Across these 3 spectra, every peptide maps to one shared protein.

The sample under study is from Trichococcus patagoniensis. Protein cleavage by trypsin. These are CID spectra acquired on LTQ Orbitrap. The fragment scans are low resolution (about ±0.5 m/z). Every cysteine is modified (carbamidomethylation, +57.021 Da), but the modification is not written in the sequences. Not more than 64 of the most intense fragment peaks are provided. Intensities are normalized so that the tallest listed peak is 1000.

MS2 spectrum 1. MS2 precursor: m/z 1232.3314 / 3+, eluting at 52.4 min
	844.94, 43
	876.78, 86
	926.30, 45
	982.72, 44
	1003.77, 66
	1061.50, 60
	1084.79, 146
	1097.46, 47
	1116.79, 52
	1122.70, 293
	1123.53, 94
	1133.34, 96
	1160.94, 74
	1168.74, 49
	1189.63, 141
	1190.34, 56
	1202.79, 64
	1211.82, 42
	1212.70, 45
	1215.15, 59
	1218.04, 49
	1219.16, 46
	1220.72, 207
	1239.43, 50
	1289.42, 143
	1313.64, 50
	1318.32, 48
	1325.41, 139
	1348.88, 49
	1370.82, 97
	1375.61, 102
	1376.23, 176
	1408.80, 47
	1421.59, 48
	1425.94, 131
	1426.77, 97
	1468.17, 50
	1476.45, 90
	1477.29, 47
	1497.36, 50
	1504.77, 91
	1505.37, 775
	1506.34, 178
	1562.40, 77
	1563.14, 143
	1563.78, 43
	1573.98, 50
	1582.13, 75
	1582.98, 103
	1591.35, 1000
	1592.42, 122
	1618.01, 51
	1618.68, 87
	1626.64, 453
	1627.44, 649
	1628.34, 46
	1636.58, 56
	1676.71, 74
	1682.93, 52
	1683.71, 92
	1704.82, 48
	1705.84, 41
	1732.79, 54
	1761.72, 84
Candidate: TNDIAGDGTTTATVLTQAIVREGLKNVTAGANPVGIR
Confidence: 0.99
Alternative assignments: none in contention
Interpreted peaks:
ion	m/z
y(12)	1168.74
y(17)(2+)	876.78
y(18)(2+)	926.30
y(19)(2+)	982.72
y(23)(2+)	1189.63
y(25)(2+)	1289.42
y(27)(2+)	1375.61
y(28)(2+)	1425.94
y(31)(2+)	1562.40
y(32)(2+)	1591.35
y(34)(2+)	1682.93
y(34)(3+)	1122.70
b(27)(2+)	1370.82
y(33)(3+) or b(33)(3+)	1084.79
y(29)(2+) or b(30)-H2O(2+)	1476.45
y(30)(2+) or a(16)	1504.77
y(33)(2+) or b(33)(2+)	1626.64

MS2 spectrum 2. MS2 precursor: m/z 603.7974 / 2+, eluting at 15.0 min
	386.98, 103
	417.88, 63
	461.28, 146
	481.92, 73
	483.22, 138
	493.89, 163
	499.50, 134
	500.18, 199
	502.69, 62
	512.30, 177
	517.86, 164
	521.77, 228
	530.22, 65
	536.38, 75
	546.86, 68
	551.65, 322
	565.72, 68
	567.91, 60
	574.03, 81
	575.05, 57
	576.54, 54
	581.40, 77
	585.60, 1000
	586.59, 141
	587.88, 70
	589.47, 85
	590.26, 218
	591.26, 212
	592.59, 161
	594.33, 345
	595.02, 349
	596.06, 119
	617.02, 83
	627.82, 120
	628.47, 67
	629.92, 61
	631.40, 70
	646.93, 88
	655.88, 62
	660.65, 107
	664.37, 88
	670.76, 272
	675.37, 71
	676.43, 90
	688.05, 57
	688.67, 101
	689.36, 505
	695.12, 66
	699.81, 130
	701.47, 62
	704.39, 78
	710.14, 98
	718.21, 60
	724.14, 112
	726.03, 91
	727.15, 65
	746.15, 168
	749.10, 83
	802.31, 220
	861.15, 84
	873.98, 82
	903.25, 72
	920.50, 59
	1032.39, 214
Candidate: DSTTIVEGAGEK
Confidence: 0.99
Alternative assignments: none in contention
Interpreted peaks:
ion	m/z
y(5)	461.28
y(6)	590.26
y(7)	689.36
y(8)	802.31
y(10)(2+)	502.69
b(7)	746.15
b(5)-H2O	500.18
b(4)-H2O or y(4)-NH3	386.98
precursor-H2O(2+)	595.02

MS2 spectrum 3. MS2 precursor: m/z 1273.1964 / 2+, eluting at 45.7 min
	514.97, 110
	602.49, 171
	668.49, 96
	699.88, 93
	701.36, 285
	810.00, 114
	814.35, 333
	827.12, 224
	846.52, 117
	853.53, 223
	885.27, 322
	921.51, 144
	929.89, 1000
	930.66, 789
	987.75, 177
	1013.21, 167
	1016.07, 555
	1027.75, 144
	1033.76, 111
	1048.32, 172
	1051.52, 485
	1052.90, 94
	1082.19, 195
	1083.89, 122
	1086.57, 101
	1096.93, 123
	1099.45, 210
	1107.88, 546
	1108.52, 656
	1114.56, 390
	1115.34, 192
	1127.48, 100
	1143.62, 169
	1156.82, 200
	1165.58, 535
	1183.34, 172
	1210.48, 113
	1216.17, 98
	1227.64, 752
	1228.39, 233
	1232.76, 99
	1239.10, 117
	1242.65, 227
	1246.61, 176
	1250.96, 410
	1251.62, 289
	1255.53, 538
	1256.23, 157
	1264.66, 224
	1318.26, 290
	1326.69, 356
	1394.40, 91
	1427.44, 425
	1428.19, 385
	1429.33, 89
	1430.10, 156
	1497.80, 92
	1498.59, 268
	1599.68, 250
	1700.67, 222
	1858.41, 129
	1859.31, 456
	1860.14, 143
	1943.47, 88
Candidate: TNDIAGDGTTTATVLTQAIVREGLK
Confidence: 0.90
Alternative assignments: none in contention
Interpreted peaks:
ion	m/z
y(6)	701.36
y(7)	814.35
y(8)	885.27
y(10)	1114.56
y(11)	1227.64
y(12)	1326.69
y(13)	1427.44
y(14)	1498.59
y(15)	1599.68
y(16)	1700.67
y(18)(2+)	929.89
y(19)(2+)	987.75
y(20)(2+)	1016.07
y(21)(2+)	1051.52
y(22)(2+)	1108.52
y(23)(2+)	1165.58
b(5)	514.97
b(14)	1318.26
b(23)(2+)	1143.62
b(9)-H2O	827.12

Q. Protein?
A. Chaperonin GroEL (groEL, A0A2T5I8C0).

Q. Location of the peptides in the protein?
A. TNDIAGDGTTTATVLTQAIVREGLK (80-104), TNDIAGDGTTTATVLTQAIVREGLKNVTAGANPVGIR (80-116), DSTTIVEGAGEK (326-337).

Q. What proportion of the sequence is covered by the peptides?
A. The coverage comes to 49 of 537 residues, or 9%.